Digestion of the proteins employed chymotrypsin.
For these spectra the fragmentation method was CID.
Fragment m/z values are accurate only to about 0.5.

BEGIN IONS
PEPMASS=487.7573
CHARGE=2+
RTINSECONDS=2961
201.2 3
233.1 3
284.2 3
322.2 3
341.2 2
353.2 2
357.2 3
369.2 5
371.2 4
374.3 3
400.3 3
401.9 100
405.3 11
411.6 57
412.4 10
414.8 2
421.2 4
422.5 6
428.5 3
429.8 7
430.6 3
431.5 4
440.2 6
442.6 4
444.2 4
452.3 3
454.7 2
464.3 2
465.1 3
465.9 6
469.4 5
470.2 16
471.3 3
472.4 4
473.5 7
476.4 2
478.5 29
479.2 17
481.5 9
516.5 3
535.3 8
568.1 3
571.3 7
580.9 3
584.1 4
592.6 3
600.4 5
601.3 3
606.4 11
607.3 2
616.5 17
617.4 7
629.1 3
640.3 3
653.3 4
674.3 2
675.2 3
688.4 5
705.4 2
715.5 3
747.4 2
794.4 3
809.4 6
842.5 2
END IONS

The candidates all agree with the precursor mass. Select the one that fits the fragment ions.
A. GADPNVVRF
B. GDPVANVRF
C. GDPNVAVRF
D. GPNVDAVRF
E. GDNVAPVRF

GDPVANVRF, listed as B.

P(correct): 99%
Assigned peaks:
- y2, 322.2
- b4, 369.2
- y7++, 401.9
- b8++, 405.3
- y3, 421.2
- b5, 440.2
- parent-H2O++, 478.5
- y4, 535.3
- y5, 606.4
- y5 M+1, 607.3
- b7, 653.3
- y6-NH3, 688.4
- y6, 705.4
- b8, 809.4